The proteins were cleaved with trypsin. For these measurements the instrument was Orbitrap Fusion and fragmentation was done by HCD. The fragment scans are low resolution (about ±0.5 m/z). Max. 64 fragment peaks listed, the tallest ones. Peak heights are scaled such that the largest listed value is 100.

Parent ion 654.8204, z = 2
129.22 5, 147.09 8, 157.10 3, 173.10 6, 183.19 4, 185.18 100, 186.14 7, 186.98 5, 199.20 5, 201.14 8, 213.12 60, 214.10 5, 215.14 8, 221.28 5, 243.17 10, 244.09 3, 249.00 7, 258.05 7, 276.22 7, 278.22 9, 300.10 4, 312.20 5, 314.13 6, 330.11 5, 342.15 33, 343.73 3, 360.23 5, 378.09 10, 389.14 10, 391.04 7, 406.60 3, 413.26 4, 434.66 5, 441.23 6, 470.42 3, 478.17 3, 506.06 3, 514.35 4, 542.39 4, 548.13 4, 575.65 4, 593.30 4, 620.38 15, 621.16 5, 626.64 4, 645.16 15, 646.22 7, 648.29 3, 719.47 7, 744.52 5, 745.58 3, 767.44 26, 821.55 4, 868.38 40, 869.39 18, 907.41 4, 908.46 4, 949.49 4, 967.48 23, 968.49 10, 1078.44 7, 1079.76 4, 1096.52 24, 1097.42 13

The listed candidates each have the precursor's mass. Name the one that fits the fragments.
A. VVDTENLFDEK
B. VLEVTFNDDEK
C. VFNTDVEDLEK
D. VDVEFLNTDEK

Result: B, VLEVTFNDDEK. Compare the matched b and y ions: 5 for A, 14 for B, 3 for C and 8 for D.

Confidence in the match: very strong, 99%
Explained peaks: 185.18 is a2, 213.12 is b2, 868.38 is y7, 342.15 is b3, 767.44 is y6, 1096.52 is y9, 967.48 is y8, 869.39 is y7 isotope, 620.38 is y5, 1097.42 is y9 isotope, 968.49 is y8 isotope, 147.09 is y1, 391.04 is y3, 1078.44 is y9-18, 276.22 is y2, 441.23 is b4, 314.13 is a3, 129.22 is y1-18, 542.39 is b5, 949.49 is y8-18, 413.26 is a4, 514.35 is a5, 506.06 is y4